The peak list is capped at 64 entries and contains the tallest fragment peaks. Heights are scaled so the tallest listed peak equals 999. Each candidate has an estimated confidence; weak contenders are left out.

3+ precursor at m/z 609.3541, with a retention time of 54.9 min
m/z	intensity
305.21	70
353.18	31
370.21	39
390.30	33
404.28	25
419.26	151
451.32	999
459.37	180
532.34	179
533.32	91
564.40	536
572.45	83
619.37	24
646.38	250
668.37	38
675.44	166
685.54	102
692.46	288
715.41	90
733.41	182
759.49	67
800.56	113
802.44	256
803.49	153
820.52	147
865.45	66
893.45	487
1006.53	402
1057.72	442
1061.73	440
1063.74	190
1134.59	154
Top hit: (+304.21)-NLNSC(+57.02)LQQLK(+304.21) (prob. 99%)
Modified residues: a TMTpro tag on the N-terminus, carbamidomethylation on C5 and a TMTpro tag on K10
Mass error: +1.5 ppm
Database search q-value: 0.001
Precursor neutral mass: 1825.040 Da
Peak labels: y1 = 451.32 | y2 = 564.40 | y3 = 692.46 | y4 = 820.52 | b1 = 419.26 | b2 = 532.34 | b3 = 646.38 | b4 = 733.41 | b5 = 893.45 | b6 = 1006.53 | b7 = 1134.59 | y3-NH3 = 675.44 | y4-NH3 = 803.49 | b4-H2O = 715.41 | a5 = 865.45 | internal LQQ = 370.21 | intact tag = 305.21

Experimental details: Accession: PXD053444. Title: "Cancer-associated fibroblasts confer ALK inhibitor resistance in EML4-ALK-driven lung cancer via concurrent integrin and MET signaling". This one is from Homo sapiens. Sample conditions: run type: fraction series; extract: whole proteome (no phospho-enrichment); tmt channels: vehicle (DMSO) or ALK inhibitor (AL1), monoculture or coculture with fibroblasts, 4 replicates each; fraction: 20. The proteins had been digested by trypsin. Mass spectrometer used: Q Exactive.